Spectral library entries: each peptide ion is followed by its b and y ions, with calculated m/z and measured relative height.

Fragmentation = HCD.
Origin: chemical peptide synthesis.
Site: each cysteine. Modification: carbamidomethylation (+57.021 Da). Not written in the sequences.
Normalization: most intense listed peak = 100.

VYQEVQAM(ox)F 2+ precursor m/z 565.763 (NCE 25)
  mz=166.086 | y=100 | label=y1
  mz=263.139 | y=61 | label=b2
  mz=313.122 | y=85 | label=y2
  mz=384.159 | y=69 | label=y3
  mz=391.198 | y=39 | label=b3
  mz=512.217 | y=56 | label=y4
  mz=520.240 | y=75 | label=b4
  mz=611.286 | y=24 | label=y5
  mz=619.309 | y=48 | label=b5
  mz=740.328 | y=10 | label=y6
  mz=747.367 | y=40 | label=b6
  mz=818.404 | y=85 | label=b7
  mz=868.387 | y=30 | label=y7
  mz=965.440 | y=36 | label=b8
  mz=1031.450 | y=4 | label=y8

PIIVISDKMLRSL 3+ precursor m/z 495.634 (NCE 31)
  mz=132.102 | y=9 | label=y1
  mz=211.144 | y=43 | label=b2
  mz=324.228 | y=15 | label=b3
  mz=374.231 | y=4 | label=y6++
  mz=375.235 | y=6 | label=y3
  mz=423.297 | y=14 | label=b4
  mz=431.744 | y=4 | label=y7++
  mz=475.260 | y=17 | label=y8++
  mz=488.319 | y=18 | label=y4
  mz=531.802 | y=36 | label=y9++
  mz=536.381 | y=3 | label=b5
  mz=581.337 | y=41 | label=y10++
  mz=619.360 | y=35 | label=y5
  mz=637.879 | y=100 | label=y11++
  mz=694.421 | y=35 | label=y12++
  mz=747.455 | y=12 | label=y6
  mz=862.482 | y=10 | label=y7
  mz=949.514 | y=28 | label=y8
  mz=1062.598 | y=20 | label=y9
  mz=1161.666 | y=5 | label=y10

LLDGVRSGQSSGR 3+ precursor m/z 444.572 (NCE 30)
  mz=175.119 | y=2 | label=y1
  mz=227.175 | y=4 | label=b2
  mz=406.204 | y=2 | label=y4
  mz=417.712 | y=2 | label=y8++
  mz=467.247 | y=1 | label=y9++
  mz=495.757 | y=60 | label=y10++
  mz=553.271 | y=100 | label=y11++
  mz=591.284 | y=2 | label=y6
  mz=609.813 | y=37 | label=y12++
  mz=678.317 | y=4 | label=y7

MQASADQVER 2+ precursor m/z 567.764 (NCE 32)
  mz=175.119 | y=11 | label=y1
  mz=260.106 | y=42 | label=b2
  mz=304.162 | y=5 | label=y2
  mz=331.143 | y=11 | label=b3
  mz=403.230 | y=4 | label=y3
  mz=418.175 | y=1 | label=b4
  mz=531.289 | y=17 | label=y4
  mz=646.315 | y=21 | label=y5
  mz=717.353 | y=17 | label=y6
  mz=804.385 | y=37 | label=y7
  mz=875.422 | y=100 | label=y8
  mz=1003.480 | y=8 | label=y9

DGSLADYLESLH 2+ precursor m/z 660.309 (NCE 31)
  mz=156.077 | y=73 | label=y1
  mz=173.056 | y=22 | label=b2
  mz=260.088 | y=100 | label=b3
  mz=269.161 | y=21 | label=y2
  mz=356.193 | y=37 | label=y3
  mz=373.172 | y=15 | label=b4
  mz=444.209 | y=11 | label=b5
  mz=485.235 | y=32 | label=y4
  mz=530.769 | y=3 | label=y9++
  mz=559.236 | y=5 | label=b6
  mz=574.285 | y=4 | label=y10++
  mz=598.320 | y=36 | label=y5
  mz=722.299 | y=2 | label=b7
  mz=761.383 | y=40 | label=y6
  mz=835.383 | y=2 | label=b8
  mz=876.410 | y=76 | label=y7
  mz=947.447 | y=99 | label=y8
  mz=1060.531 | y=16 | label=y9
  mz=1147.563 | y=2 | label=y10

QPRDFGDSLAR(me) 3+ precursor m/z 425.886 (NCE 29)
  mz=189.135 | y=39 | label=y1
  mz=191.614 | y=2 | label=b3++
  mz=230.648 | y=3 | label=y4++
  mz=260.172 | y=100 | label=y2
  mz=351.172 | y=3 | label=b6++
  mz=373.256 | y=52 | label=y3
  mz=382.220 | y=2 | label=b3
  mz=390.206 | y=9 | label=y7++
  mz=460.288 | y=99 | label=y4
  mz=525.770 | y=7 | label=y9++
  mz=544.262 | y=5 | label=b10++
  mz=574.296 | y=32 | label=y10++
  mz=575.315 | y=34 | label=y5
  mz=632.336 | y=24 | label=y6
  mz=701.337 | y=12 | label=b6
  mz=779.405 | y=15 | label=y7
  mz=816.363 | y=6 | label=b7
  mz=903.396 | y=28 | label=b8
  mz=1016.480 | y=5 | label=b9

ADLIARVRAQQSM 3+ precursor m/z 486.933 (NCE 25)
  mz=150.058 | y=33 | label=y1
  mz=187.071 | y=25 | label=b2
  mz=237.090 | y=21 | label=y2
  mz=300.155 | y=7 | label=b3
  mz=413.239 | y=2 | label=b4
  mz=448.277 | y=4 | label=b8++
  mz=523.780 | y=19 | label=y9++
  mz=547.825 | y=21 | label=b10++
  mz=580.322 | y=47 | label=y10++
  mz=611.854 | y=96 | label=b11++
  mz=636.864 | y=100 | label=y11++
  mz=640.378 | y=2 | label=b6
  mz=655.370 | y=95 | label=b12++
  mz=694.377 | y=42 | label=y12++

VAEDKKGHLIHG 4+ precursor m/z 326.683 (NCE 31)
  mz=171.113 | y=9 | label=b2
  mz=213.098 | y=100 | label=y2
  mz=288.666 | y=12 | label=y5++
  mz=297.184 | y=7 | label=y8+++
  mz=317.177 | y=8 | label=y6++
  mz=326.182 | y=21 | label=y3
  mz=335.526 | y=7 | label=y9+++
  mz=378.540 | y=2 | label=y10+++
  mz=381.224 | y=17 | label=y7++
  mz=402.219 | y=28 | label=y11+++
  mz=439.266 | y=15 | label=y4
  mz=445.272 | y=21 | label=y8++
  mz=502.785 | y=28 | label=y9++
  mz=567.307 | y=12 | label=y10++
  mz=576.325 | y=5 | label=y5
  mz=633.347 | y=19 | label=y6
  mz=761.442 | y=15 | label=y7

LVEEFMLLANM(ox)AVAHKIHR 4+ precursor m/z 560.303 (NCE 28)
  mz=175.119 | y=8 | label=y1
  mz=213.160 | y=19 | label=b2
  mz=312.178 | y=5 | label=y2
  mz=381.230 | y=5 | label=y6++
  mz=398.217 | y=3 | label=y10+++
  mz=421.896 | y=6 | label=y11+++
  mz=425.262 | y=5 | label=y3
  mz=430.764 | y=5 | label=y7++
  mz=459.591 | y=8 | label=y12+++
  mz=466.283 | y=11 | label=y8++
  mz=471.245 | y=5 | label=b4
  mz=497.286 | y=3 | label=y13+++
  mz=539.801 | y=11 | label=y9++
  mz=553.357 | y=5 | label=y4
  mz=596.822 | y=43 | label=y10++
  mz=618.313 | y=13 | label=b5
  mz=632.341 | y=100 | label=y11++
  mz=688.883 | y=75 | label=y12++
  mz=690.416 | y=8 | label=y5
  mz=745.425 | y=44 | label=y13++
  mz=749.354 | y=21 | label=b6
  mz=761.453 | y=10 | label=y6
  mz=810.945 | y=14 | label=y14++
  mz=860.521 | y=5 | label=y7
  mz=862.438 | y=14 | label=b7
  mz=884.479 | y=11 | label=y15++
  mz=931.558 | y=3 | label=y8
  mz=949.000 | y=5 | label=y16++

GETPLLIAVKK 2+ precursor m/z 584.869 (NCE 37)
  mz=147.113 | y=28 | label=y1
  mz=187.071 | y=100 | label=b2
  mz=275.208 | y=41 | label=y2
  mz=288.119 | y=18 | label=b3
  mz=374.276 | y=17 | label=y3
  mz=441.313 | y=45 | label=y8++
  mz=445.313 | y=31 | label=y4
  mz=491.837 | y=9 | label=y9++
  mz=556.358 | y=6 | label=y10++
  mz=558.397 | y=34 | label=y5
  mz=611.340 | y=2 | label=b6
  mz=671.481 | y=47 | label=y6
  mz=784.565 | y=25 | label=y7
  mz=881.618 | y=55 | label=y8
  mz=982.666 | y=7 | label=y9

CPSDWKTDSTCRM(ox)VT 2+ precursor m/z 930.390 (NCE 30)
  mz=258.091 | y=14 | label=b2
  mz=345.123 | y=33 | label=b3
  mz=460.150 | y=100 | label=b4
  mz=646.229 | y=29 | label=b5
  mz=700.818 | y=43 | label=y11++
  mz=747.809 | y=14 | label=b12++
  mz=774.324 | y=14 | label=b6
  mz=801.848 | y=14 | label=y13++
  mz=821.326 | y=24 | label=b13++
  mz=850.374 | y=38 | label=y14++
  mz=870.381 | y=33 | label=y7
  mz=870.861 | y=52 | label=b14++
  mz=985.408 | y=33 | label=y8
  mz=1086.455 | y=67 | label=y9
  mz=1214.550 | y=43 | label=y10

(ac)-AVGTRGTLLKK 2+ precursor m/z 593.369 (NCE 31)
  mz=147.113 | y=39 | label=y1
  mz=213.123 | y=4 | label=b2
  mz=270.145 | y=2 | label=b3
  mz=275.208 | y=33 | label=y2
  mz=343.185 | y=1 | label=b7++
  mz=388.292 | y=6 | label=y3
  mz=487.311 | y=3 | label=y9++
  mz=501.376 | y=1 | label=y4
  mz=520.317 | y=1 | label=b10++
  mz=527.294 | y=4 | label=b5
  mz=536.846 | y=6 | label=y10++
  mz=659.445 | y=2 | label=y6
  mz=685.363 | y=9 | label=b7
  mz=798.447 | y=45 | label=b8
  mz=911.531 | y=100 | label=b9
  mz=916.594 | y=1 | label=y8
  mz=973.615 | y=7 | label=y9
  mz=1039.626 | y=51 | label=b10

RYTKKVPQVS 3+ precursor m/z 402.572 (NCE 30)
  mz=106.050 | y=40 | label=y1
  mz=205.118 | y=15 | label=y2
  mz=320.172 | y=4 | label=b2
  mz=339.208 | y=10 | label=b5++
  mz=388.742 | y=25 | label=b6++
  mz=421.219 | y=6 | label=b3
  mz=437.269 | y=8 | label=b7++
  mz=501.298 | y=100 | label=b8++
  mz=549.314 | y=9 | label=b4
  mz=550.832 | y=16 | label=b9++
  mz=677.409 | y=9 | label=b5
  mz=776.478 | y=22 | label=b6

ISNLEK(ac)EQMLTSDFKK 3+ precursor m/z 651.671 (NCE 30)
  mz=147.113 | y=31 | label=y1
  mz=201.123 | y=44 | label=b2
  mz=275.208 | y=7 | label=y2
  mz=315.166 | y=38 | label=b3
  mz=422.276 | y=23 | label=y3
  mz=537.303 | y=20 | label=y4
  mz=557.293 | y=7 | label=b5
  mz=624.335 | y=40 | label=y5
  mz=698.861 | y=29 | label=y11++
  mz=725.383 | y=100 | label=y6
  mz=727.398 | y=18 | label=b6
  mz=763.382 | y=50 | label=y12++
  mz=819.924 | y=40 | label=y13++
  mz=838.467 | y=68 | label=y7
  mz=876.945 | y=54 | label=y14++
  mz=920.461 | y=91 | label=y15++
  mz=969.507 | y=44 | label=y8
  mz=984.500 | y=17 | label=b8
  mz=1097.566 | y=25 | label=y9
  mz=1115.540 | y=6 | label=b9
  mz=1226.609 | y=33 | label=y10
  mz=1396.714 | y=19 | label=y11